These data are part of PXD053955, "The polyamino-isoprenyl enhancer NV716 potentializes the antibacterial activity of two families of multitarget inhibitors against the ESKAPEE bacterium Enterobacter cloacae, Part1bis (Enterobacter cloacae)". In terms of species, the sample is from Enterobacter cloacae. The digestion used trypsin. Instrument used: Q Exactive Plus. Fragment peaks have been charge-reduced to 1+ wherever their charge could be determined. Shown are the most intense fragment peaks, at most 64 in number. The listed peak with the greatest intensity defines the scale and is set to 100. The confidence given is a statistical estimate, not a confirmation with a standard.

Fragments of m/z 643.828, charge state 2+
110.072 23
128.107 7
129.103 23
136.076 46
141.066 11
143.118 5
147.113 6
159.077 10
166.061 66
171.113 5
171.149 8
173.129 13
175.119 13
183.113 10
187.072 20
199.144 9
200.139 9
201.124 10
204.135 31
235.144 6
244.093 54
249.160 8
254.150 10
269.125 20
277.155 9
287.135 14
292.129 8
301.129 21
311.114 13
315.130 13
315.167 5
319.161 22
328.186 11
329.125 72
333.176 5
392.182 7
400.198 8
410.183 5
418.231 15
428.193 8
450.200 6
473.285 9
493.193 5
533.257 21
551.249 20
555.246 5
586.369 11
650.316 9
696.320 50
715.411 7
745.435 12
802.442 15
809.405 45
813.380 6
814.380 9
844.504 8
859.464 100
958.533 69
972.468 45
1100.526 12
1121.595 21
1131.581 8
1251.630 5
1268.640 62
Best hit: [+27.9949]-HYVGSEIGQLR
Match confidence: likely
Precursor neutral mass: 1285.641 Da
Peak annotations:
H immonium	110.072
Y immonium	136.076
internal IG-28	143.118
b1	166.061
internal IG	171.113
y1	175.119
a2	301.129
b2-18	311.114
b2	329.125
a3	400.198
b3-18	410.183
b3	428.193
y4	473.285
y5	586.369
y6	715.411
y7	802.442
b7	814.380
y8	859.464
y9	958.533
y10	1121.595